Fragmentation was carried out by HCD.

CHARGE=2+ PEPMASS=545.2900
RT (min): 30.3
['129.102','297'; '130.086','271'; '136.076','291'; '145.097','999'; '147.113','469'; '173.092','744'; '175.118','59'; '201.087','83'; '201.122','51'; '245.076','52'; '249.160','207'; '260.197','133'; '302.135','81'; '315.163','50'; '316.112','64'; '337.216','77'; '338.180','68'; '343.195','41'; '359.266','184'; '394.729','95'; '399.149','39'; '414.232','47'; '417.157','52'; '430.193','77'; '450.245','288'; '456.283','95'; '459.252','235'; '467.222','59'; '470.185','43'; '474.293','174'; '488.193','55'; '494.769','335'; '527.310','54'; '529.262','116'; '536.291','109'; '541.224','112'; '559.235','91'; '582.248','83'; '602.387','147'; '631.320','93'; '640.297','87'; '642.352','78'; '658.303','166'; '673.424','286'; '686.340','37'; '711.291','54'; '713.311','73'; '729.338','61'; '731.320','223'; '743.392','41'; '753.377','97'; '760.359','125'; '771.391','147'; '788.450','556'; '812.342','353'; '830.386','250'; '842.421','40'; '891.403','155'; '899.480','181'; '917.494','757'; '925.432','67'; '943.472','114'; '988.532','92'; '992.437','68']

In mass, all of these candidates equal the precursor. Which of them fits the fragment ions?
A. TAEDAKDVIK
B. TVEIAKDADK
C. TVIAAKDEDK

Best fit: A

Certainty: 90%
Fragment matches: 147.11 [y1], 260.20 [y2], 359.27 [y3], 474.29 [y4], 602.39 [y5], 673.42 [y6], 337.22 [y6++], 788.45 [y7], 394.73 [y7++], 917.49 [y8], 459.25 [y8++], 988.53 [y9], 494.77 [y9++], 173.09 [b2], 302.14 [b3], 417.16 [b4], 731.32 [b7], 830.39 [b8], 943.47 [b9], 129.10 [y1-H2O], 130.09 [y1-NH3], 456.28 [y4-H2O], 899.48 [y8-H2O], 450.25 [y8-H2O++], 399.15 [b4-H2O], 470.19 [b5-H2O], 713.31 [b7-H2O], 145.10 [a2], 536.29 [p-H2O++], 201.09 [internal-AE], 245.08 [internal-ED], 316.11 [internal-AED], 343.20 [internal-KDV], 414.23 [internal-AKDV], 430.19 [internal-DAKD]